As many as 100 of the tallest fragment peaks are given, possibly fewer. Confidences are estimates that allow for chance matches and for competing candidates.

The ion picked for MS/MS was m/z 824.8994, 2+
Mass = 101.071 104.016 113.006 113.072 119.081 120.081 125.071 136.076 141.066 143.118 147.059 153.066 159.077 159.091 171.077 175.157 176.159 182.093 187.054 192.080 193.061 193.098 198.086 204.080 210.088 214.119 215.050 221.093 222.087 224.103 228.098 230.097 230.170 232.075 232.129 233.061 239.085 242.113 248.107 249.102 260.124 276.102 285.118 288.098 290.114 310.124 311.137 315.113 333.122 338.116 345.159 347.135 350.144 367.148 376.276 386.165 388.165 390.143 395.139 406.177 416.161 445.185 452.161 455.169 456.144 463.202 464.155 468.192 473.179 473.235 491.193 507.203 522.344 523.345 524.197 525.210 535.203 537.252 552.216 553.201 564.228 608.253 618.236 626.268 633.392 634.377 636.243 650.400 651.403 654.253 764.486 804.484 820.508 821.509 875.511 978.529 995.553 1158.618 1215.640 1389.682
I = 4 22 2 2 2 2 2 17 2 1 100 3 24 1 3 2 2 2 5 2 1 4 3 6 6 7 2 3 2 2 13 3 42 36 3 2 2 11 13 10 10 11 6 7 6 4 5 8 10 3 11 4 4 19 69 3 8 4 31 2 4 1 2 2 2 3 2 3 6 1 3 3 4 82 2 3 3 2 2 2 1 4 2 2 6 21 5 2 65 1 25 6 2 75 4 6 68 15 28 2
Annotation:
- y2, 523.35
- y5, 821.51
- y1, 376.28
- y6, 995.55
- y3, 651.40
- cleaved tag, 230.17
- internal C[+71.0371]G, 232.08
- internal C[+71.0371]GY, 395.14
- y8, 1215.64
- y4, 764.49
- b2, 159.08
- y3-NH3, 634.38
- Y immonium, 136.08
- y7, 1158.62
- internal TC[+71.0371]-CO, 248.11
- b3-H2O, 242.11
- internal C[+71.0371]GL, 345.16
- internal TC[+71.0371], 276.10
- internal GTC[+71.0371], 333.12
- b3, 260.12
- internal GTC[+71.0371]-H2O, 315.11
- y6-NH3, 978.53
- y5-NH3, 804.48
- b5-H2O, 473.18
- internal C[+71.0371]G-CO, 204.08
- y3-H2O, 633.39
- b6-H2O, 636.24
- internal GY-CO, 193.10
- b4-H2O, 416.16
- Q immonium, 101.07
- internal YC[+71.0371]-CO, 310.12
- internal GTC[+71.0371]G, 390.14
- internal YC[+71.0371], 338.12
- b5, 491.19
- a3, 232.13
- internal GY, 221.09
- y9, 1389.68
- b2-H2O, 141.07
- F immonium, 120.08
- internal GYC[+71.0371]G, 452.16
- b6, 654.25
Peptide call: TGTC[+71.0371]GYC[+71.0371]GLQFK[+229.1629] - 0.90
Explained intensity: 70%
Protein: NADH dehydrogenase [ubiquinone] iron-sulfur protein 6, mitochondrial (Ndufs6, P52503)
Neutral mass: 1647.784 Da

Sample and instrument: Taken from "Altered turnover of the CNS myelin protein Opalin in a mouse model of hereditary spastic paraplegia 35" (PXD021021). The sample is from Mus musculus. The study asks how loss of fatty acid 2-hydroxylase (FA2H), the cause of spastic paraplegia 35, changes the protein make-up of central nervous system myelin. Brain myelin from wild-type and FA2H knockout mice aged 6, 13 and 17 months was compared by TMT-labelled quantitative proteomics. Recorded for this sample: material: brain myelin; mixed conditions: wild type and FA2H knockout at 6, 13 and 17 months. Peptides were generated by digestion with trypsin. Spectrometer: LTQ Orbitrap Velos. Fragment peaks have been charge-reduced to 1+ wherever their charge could be determined.